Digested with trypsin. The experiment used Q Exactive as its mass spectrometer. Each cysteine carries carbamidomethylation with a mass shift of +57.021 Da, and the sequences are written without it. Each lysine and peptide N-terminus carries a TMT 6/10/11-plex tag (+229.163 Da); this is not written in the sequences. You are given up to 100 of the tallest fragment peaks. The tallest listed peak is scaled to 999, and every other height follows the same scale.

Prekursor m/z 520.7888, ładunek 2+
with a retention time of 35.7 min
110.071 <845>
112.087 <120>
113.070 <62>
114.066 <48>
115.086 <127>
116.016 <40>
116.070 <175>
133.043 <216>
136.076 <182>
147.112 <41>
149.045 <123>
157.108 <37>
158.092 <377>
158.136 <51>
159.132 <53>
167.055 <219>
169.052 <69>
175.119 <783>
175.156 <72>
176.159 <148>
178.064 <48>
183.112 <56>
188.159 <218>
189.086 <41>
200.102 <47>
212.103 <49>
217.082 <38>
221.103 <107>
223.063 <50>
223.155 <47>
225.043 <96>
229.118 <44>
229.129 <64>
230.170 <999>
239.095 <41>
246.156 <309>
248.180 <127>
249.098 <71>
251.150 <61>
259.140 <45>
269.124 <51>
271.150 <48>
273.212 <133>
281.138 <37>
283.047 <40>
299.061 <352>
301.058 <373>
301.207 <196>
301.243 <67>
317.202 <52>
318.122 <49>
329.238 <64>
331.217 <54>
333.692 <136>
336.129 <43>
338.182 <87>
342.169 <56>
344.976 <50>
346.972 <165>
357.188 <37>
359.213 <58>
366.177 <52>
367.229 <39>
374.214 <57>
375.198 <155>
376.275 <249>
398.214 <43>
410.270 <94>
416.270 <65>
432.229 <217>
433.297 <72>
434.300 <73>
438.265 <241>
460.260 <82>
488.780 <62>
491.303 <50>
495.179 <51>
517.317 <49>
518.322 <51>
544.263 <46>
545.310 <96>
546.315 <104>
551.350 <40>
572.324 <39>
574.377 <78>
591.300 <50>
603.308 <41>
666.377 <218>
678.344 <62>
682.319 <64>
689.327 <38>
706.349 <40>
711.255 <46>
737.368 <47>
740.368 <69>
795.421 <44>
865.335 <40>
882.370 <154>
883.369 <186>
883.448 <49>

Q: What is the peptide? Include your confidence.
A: AHLDEAR
Confidence: confident, 99%
Competing matches: nothing close

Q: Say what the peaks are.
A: 110.071 H immonium, 112.087 R-NH3 immonium, 157.108 y1-H2O, 158.092 y1-NH3, 175.119 y1, 229.129 y2-NH3, 230.170 tag ion, 246.156 y2, 273.212 a1, 301.207 b1, 333.692 b4++, 357.188 y3-H2O, 366.177 int. HLD, 375.198 y3, 398.214 b5++, 410.270 a2, 438.265 b2, 551.350 b3, 603.308 y5, 666.377 b4, 740.368 y6, 795.421 b5

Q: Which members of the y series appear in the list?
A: y1, y2, y3, y5 and y6.

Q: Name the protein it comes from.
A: E3 ubiquitin-protein ligase BRE1A (RNF20, Q5VTR2), residues 400 to 406.

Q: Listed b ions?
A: b1, b2, b3, b4 and b5.